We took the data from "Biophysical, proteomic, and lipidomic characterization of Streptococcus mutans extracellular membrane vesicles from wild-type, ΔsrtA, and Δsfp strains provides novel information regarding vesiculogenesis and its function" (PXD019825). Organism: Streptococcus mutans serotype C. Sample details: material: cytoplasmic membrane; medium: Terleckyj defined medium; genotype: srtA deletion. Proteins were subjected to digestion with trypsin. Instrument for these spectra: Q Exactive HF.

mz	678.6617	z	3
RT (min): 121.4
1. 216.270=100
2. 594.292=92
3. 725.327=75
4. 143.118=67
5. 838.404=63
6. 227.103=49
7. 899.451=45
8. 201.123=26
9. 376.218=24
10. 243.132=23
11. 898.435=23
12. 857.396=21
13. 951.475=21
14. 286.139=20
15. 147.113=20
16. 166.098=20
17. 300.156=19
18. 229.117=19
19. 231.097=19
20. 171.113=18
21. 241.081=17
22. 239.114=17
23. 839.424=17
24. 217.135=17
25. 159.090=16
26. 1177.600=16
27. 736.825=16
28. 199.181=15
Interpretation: GIDLEEEAPEIIMSMTQK
ID confidence: 0.90
Lower-ranked matches: none in contention
Modifications: none
Precursor error: -3.2 ppm
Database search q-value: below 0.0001
Protein: Ribosome biogenesis GTPase A (SMU_993, Q8DUE2)
Species: Streptococcus mutans
Precursor neutral mass: 2032.963 Da
Marked peaks:
1. 216.270=100 ?
2. 594.292=92 y5
3. 725.327=75 y6
4. 143.118=67 a2
5. 838.404=63 y7
6. 227.103=49 int PE
7. 899.451=45 ?
8. 201.123=26 int ID-CO
9. 376.218=24 y3
10. 243.132=23 int LE
11. 898.435=23 ?
12. 857.396=21 b8
13. 951.475=21 ?
14. 286.139=20 b3
15. 147.113=20 y1
16. 166.098=20 ?
17. 300.156=19 ?
18. 229.117=19 int ID
19. 231.097=19 ?
20. 171.113=18 b2
21. 241.081=17 ?
22. 239.114=17 ?
23. 839.424=17 ?
24. 217.135=17 ?
25. 159.090=16 ?
26. 1177.600=16 y10
27. 736.825=16 ?
28. 199.181=15 ?